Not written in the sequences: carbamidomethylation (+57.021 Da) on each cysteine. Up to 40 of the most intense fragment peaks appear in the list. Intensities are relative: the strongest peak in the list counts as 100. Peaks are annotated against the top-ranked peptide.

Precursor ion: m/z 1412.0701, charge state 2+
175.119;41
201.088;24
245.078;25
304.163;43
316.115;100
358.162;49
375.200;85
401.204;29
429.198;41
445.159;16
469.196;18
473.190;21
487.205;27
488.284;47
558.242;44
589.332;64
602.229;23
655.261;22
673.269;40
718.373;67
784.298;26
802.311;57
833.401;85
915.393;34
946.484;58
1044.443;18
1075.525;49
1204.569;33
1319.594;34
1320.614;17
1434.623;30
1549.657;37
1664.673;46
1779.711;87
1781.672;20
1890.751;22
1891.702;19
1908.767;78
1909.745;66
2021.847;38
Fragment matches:
175.119 → y1
304.163 → y2
375.200 → y3
488.284 → y4
589.332 → y5
718.373 → y6
833.401 → y7
946.484 → y8
1075.525 → y9
1204.569 → y10
1319.594 → y11
1434.623 → y12
1549.657 → y13
1664.673 → y14
1779.711 → y15
1908.767 → y16
2021.847 → y17
201.088 → b2
316.115 → b3
429.198 → b4
558.242 → b5
673.269 → b6
802.311 → b7
915.393 → b8
1044.443 → b9
1890.751 → y16-H2O
655.261 → b6-H2O
784.298 → b7-H2O
401.204 → a4
245.078 → int ED
358.162 → int EDL
473.190 → int DLED
487.205 → int EDLE
Peptide call: AEDLEDELEDDDDDEELDETLAER
ID confidence: 99%
Could also be: nothing close
PTMs: none | Theoretical neutral mass: 2822.1261 Da | Intensity explained: 89% | Bonds covered: 22 of 23 | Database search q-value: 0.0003 | Protein: Mitochondrial import receptor subunit TOM22 homolog (TOMM22, A0A8V0YNP8) | Position in protein: 115-138 | Residues whose order the peaks leave open: A1-E2

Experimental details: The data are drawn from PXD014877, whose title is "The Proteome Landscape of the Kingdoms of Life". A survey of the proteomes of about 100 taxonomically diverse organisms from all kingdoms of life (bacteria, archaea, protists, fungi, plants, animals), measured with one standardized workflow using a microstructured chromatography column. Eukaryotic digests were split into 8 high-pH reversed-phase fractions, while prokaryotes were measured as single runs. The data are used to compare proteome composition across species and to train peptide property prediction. The digesting enzyme was trypsin. Fragmentation by HCD; spectra measured on Q Exactive.